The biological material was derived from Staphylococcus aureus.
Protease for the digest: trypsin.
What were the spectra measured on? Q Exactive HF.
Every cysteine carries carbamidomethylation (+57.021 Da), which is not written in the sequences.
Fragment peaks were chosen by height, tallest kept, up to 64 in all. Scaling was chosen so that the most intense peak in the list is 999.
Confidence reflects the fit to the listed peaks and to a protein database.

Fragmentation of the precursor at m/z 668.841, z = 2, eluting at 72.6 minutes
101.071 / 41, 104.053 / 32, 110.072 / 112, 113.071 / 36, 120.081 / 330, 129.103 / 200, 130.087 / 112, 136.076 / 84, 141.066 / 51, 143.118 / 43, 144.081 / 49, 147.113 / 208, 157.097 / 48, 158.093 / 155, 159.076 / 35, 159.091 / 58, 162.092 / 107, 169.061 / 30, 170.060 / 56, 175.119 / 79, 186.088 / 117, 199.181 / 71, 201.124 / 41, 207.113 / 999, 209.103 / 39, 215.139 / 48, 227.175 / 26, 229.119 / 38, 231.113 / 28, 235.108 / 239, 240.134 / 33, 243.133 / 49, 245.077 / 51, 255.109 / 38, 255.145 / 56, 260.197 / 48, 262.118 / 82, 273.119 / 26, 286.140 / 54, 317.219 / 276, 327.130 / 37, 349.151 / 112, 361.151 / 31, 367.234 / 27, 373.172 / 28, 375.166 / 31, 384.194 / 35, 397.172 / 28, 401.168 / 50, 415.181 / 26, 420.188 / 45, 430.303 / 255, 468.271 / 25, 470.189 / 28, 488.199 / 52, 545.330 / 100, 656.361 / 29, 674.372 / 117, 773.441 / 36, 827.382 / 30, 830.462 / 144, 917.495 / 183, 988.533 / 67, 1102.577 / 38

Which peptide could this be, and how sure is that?
SFNASGVEDIGLK
Posterior probability: 99%

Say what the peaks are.
207.113  a2
120.081  immonium F
317.219  y3
430.303  y4
235.108  b2
147.113  y1
129.103  y1-H2O
917.495  y9
158.093  NA-CO internal
830.462  y8
186.088  NA internal
674.372  y6
130.087  y1-NH3
349.151  b3
545.330  y5
262.118  FN internal
988.533  y10
286.140  GVE internal
141.066  AS-H2O internal
245.077  ED internal
401.168  GVED internal
157.097  GV internal
260.197  y2
420.188  b4
201.124  VE-CO internal
255.109  NAS-H2O internal
1102.577  y11
229.119  VE internal
773.441  y7
159.076  AS internal
656.361  y6-H2O
373.172  SGVE internal
415.181  EDIG internal
273.119  NAS internal

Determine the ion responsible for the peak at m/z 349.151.
At m/z 349.151: b3, corresponding to the first 3 residues (SFN), charge 1+.

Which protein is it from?
DNA topoisomerase 4 subunit A (parC, P0C1U9), residues 520 to 532; number of other genes with the same peptide: 2.

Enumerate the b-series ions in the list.
b2, b3 and b4.